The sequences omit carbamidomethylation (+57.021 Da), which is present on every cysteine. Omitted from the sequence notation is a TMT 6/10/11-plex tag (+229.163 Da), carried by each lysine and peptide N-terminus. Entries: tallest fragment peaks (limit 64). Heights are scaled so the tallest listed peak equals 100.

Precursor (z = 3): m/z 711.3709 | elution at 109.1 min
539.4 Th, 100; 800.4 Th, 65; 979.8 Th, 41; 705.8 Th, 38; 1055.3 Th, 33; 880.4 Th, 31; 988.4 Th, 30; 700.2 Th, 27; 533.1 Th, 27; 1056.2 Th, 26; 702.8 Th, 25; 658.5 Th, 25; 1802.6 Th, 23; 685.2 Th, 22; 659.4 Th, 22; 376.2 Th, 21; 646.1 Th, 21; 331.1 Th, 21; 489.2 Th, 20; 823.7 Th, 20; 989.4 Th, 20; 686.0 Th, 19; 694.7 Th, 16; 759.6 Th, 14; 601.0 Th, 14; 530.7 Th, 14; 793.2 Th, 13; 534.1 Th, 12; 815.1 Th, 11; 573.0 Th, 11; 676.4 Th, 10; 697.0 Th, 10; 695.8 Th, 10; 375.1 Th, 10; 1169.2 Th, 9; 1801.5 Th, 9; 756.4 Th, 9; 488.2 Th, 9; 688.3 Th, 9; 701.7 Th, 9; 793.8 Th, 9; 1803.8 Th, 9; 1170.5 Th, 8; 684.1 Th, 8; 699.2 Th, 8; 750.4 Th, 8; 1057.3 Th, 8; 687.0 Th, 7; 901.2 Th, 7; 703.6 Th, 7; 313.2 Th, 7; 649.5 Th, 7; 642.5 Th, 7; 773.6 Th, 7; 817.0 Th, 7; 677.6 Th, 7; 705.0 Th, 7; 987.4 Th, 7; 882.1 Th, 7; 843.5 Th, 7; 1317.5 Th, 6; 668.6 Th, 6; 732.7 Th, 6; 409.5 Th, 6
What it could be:
  TSDIFFDNFIISGDRR	secure, 99%
PTMs: only the fixed ones
Theoretical neutral mass: 2131.0901 Da
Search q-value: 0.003
Taxon: Mus musculus
Cleavage: one end was not made by the enzyme
Order not shown by the fragments: T1-D3, F6-D7, N8-F9, I10-S12, G13-R15
Fragment matches: 313.2 (y2-18), 331.1 (y2 or b1), 530.7 (y9-17^2+ or y9-18^2+), 533.1 (b3), 534.1 (b3 isotope), 539.4 (y9^2+), 573.0 (y5-17), 646.1 (b4), 649.5 (b9-18^2+), 658.5 (b9^2+), 685.2 (y6-18), 793.2 (b5), 800.4 (y13^2+), 815.1 (b12^2+), 979.8 (b15^2+), 1055.3 (b7), 1056.2 (b7 isotope)

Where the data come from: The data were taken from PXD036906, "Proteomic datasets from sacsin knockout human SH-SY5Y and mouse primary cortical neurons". The origin of the sample is Mus musculus. Protease: trypsin. The method of fragmentation was CID. MS2 resolution: low (0.5 m/z tolerance).